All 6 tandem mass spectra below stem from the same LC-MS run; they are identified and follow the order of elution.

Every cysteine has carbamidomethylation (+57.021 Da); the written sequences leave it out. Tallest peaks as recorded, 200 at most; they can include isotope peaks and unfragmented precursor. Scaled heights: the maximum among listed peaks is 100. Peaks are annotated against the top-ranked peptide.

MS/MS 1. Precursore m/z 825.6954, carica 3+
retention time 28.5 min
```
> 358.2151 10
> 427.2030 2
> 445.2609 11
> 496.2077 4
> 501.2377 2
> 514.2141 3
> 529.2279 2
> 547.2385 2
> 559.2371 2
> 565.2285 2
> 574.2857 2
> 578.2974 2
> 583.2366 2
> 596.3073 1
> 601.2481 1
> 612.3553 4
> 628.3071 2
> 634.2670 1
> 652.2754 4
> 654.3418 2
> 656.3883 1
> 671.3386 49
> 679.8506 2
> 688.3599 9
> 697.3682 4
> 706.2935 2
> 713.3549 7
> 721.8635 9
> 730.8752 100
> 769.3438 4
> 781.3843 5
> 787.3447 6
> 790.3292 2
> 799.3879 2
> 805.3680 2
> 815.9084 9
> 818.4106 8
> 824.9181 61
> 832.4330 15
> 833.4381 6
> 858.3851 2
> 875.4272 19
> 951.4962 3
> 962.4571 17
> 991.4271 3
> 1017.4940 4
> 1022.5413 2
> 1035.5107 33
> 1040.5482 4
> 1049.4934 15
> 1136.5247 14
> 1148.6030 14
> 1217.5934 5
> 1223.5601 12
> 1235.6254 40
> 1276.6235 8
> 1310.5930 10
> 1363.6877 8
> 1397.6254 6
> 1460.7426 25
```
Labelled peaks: y5 574.29 | y6 +P 671.34 | y7 +F 818.41 | y8 +G 875.43 | y9 +S 962.46 | y10 +S 1049.49 | y11 +S 1136.52 | y12 +S 1223.56 | y13 +S 1310.59 | y14 +S 1397.63 | b7 706.29 | b8 +V 805.37 | b10 +AD 991.43 | b5-H2O 514.21 | b6-H2O 601.25 | b8-H2O 787.34 | b9-H2O 858.39
Peptide call: EVESSSSVADSSSSSSSGFPESPNK (0.99)
Mods: none
Theoretical neutral mass: 2474.0569 Da
Protein: Thioredoxin-like protein HCF164, chloroplastic (HCF164, O23166)

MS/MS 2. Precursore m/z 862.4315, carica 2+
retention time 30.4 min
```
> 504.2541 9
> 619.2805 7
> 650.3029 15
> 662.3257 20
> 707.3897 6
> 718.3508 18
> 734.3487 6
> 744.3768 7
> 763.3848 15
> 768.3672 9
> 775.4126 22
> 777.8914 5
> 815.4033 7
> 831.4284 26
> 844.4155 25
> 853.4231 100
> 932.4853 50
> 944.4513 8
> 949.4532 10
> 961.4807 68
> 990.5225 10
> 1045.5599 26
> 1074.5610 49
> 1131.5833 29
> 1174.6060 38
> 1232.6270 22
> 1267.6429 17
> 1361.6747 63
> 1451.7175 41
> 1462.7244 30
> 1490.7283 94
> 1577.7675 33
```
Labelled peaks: y6 650.30 | y7 +L 763.38 | y9 +GE 949.45 | b5 662.33 | b6 +I 775.41 | b8 +GE 961.48 | b9 +L 1074.56 | b10 +G 1131.58 | b11 +T 1232.63 | b12 +E 1361.67 | b13 +E 1490.73 | b14 +S 1577.77 | b7-NH3 815.40 | b8-NH3 944.45 | a13 1462.72 | p-H2O²⁺ 853.42
Peptide call: RFQTEIGELGTEESK (0.99)
Mods: none
Theoretical neutral mass: 1722.8424 Da

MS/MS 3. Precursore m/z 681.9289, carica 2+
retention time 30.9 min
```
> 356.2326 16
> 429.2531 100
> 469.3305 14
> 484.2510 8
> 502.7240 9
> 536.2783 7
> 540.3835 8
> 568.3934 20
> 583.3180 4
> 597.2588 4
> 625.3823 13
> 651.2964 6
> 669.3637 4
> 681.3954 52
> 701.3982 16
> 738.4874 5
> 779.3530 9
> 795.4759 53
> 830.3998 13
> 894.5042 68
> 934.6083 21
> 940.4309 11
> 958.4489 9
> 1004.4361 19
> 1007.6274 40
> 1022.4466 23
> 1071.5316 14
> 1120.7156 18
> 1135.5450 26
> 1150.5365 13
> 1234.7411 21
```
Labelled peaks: y4 429.25 | y8 795.48 | y10 +LV 1007.63 | y11 +I 1120.72 | y12 +N 1234.74 | b3 +KNI 356.23 | b5 +LV 568.39 | b7 +IG 738.49 | b9 +PV 934.61
Peptide call: KNILVIGPVPGQK (0.99)
Mods: none
Theoretical neutral mass: 1361.8395 Da

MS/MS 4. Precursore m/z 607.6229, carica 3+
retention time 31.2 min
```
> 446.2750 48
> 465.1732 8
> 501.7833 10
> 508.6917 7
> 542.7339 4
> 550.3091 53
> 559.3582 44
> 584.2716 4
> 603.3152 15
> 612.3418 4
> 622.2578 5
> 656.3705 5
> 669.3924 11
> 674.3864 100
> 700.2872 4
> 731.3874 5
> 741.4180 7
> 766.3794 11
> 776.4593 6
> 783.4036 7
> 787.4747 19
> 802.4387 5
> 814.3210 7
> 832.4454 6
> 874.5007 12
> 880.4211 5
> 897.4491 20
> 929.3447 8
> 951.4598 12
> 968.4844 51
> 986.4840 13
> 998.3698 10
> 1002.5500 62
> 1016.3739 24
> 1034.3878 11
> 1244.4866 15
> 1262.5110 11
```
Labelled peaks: y4 446.28 | y5 +I 559.36 | y6 +D 674.39 | y7 +L 787.47 | y8 +S 874.50 | b9 1034.39 | b11 +LD 1262.51 | y6-H2O 656.37 | b5-H2O 584.27 | b6-NH3 700.29 | b7-H2O 814.32 | b8-H2O 929.34 | b8-H2O²⁺ 465.17 | b9-H2O 1016.37 | b9-H2O²⁺ 508.69 | b11-H2O 1244.49
Peptide call: QKESEDDDSLDISAIR (0.90)
Mods: none
Theoretical neutral mass: 1819.8436 Da

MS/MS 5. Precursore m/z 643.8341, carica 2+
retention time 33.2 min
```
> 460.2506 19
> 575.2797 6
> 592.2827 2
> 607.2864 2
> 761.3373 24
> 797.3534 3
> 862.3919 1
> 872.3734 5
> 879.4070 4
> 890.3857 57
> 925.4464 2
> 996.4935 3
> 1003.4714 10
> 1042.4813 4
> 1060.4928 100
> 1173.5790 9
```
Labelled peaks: y4 460.25 | y5 +D 575.28 | y7 +DA 761.34 | y8 +E 890.39 | y9 +I 1003.47 | y10 +G 1060.49 | y11 +L 1173.58 | y8-H2O 872.37 | y10-H2O 1042.48
Peptide call: LLGIEDADTPSR (0.99)
Mods: none
Theoretical neutral mass: 1285.6514 Da

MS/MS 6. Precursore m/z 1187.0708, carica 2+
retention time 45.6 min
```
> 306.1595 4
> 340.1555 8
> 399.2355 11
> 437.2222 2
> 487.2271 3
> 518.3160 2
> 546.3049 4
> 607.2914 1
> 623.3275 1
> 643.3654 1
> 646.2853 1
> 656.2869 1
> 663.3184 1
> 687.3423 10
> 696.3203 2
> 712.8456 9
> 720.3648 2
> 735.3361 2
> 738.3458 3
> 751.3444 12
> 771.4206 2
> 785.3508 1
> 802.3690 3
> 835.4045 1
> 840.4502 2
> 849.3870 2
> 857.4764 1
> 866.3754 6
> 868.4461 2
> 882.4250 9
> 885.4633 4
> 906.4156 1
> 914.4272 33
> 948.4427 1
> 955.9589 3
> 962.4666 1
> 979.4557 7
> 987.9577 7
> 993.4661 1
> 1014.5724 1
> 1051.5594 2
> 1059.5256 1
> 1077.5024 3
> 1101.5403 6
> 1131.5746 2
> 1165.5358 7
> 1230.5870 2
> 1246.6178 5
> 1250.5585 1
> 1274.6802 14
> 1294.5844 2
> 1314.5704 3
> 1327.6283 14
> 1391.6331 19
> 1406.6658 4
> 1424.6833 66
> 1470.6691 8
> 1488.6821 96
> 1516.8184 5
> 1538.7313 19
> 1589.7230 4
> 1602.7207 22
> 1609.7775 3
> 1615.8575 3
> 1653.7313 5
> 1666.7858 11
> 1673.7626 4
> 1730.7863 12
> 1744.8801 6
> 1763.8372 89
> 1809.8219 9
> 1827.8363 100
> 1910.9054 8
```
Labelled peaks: y5 607.29 | y7 +GS 751.34 | y8 +D 866.38 | y9 +L 979.46 | y10 +W 1165.54 | y11 +E 1294.58 | y12 +P 1391.63 | y12²⁺ 696.32 | y13 +P 1488.68 | y14 +N 1602.72 | y15 +A 1673.76 | y16 +G 1730.79 | y17 +P 1827.84 | y17²⁺ 914.43 | y18²⁺ +F 987.96 | b3 +LVW 399.24 | b4 +F 546.30 | b5 +P 643.37 | b7 +GA 771.42 | b8 +N 885.46 | y7-CH4SO 687.34 | y8-CH4SO 802.37 | y10-CH4SO 1101.54 | y11-CH4SO 1230.59 | y12-CH4SO 1327.63 | y13-CH4SO 1424.68 | y13-H2O 1470.67 | y14-CH4SO 1538.73 | y16-CH4SO 1666.79 | y17-CH4SO 1763.84 | y17-H2O 1809.82 | y17-CH4SO²⁺ 882.43 | y18-CH4SO 1910.91 | y18-CH4SO²⁺ 955.96 | b8-NH3 868.45 | a4 518.32 | int. PPEWLD 738.35
Peptide call: LVWFPGANPPEWLDGSM[Oxidation]IGDR (0.99)
Mods: oxidation on M17
Theoretical neutral mass: 2372.1260 Da

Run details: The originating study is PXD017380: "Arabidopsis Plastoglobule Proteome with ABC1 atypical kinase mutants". Species: Arabidopsis thaliana. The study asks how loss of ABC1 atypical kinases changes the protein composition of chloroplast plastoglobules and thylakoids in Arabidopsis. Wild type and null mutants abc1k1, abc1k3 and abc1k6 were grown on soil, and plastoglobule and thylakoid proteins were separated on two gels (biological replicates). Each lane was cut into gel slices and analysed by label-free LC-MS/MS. Sample conditions: strain: Col-0; time: 2.5 weeks growth; medium: soil, 16 hour photoperiod. Protease: trypsin. Acquisition was done on Q Exactive.